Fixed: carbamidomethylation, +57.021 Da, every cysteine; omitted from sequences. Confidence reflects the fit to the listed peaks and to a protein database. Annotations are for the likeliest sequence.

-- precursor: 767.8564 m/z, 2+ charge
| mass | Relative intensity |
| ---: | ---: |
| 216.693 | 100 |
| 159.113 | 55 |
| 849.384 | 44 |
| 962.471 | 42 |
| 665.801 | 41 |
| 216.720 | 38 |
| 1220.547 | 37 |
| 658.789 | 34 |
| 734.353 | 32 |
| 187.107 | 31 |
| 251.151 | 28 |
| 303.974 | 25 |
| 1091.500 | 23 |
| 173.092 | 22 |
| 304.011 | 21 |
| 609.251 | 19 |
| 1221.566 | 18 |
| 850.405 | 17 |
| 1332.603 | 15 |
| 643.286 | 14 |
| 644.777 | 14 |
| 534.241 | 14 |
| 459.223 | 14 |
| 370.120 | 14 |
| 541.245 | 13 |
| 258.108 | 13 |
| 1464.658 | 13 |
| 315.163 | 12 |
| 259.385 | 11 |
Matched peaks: y4 at 534.241 | y6 +SL at 734.353 | y7 +D at 849.384 | y8 +L at 962.471 | y9 +E at 1091.500 | y10 +E at 1220.547 | b2 +SV at 187.107 | b3 +Q at 315.163 | y11-H2O++ at 665.801 | a2 at 159.113 | internal-QE at 258.108
Interpretation: SVQEELDSLEEEK (0.99)
Mods: none; Share of listed intensity explained: 44%; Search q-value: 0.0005; Protein: Uncharacterized protein ccdc136b isoform X1 (ccdc136b, A0A8M2BBU7); Order not shown by the fragments: S1-V2, S8-L9, E10-K13

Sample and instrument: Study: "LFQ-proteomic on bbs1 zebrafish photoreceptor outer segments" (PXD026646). The sample is from Danio rerio. The sample: material: photoreceptor outer segments (retina); genotype: bbs1 knockout; time: adult, 5 months; extract: sucrose gradient enriched outer segments. Protein cleavage by trypsin. Instrument: Q Exactive HF (fragmentation by HCD).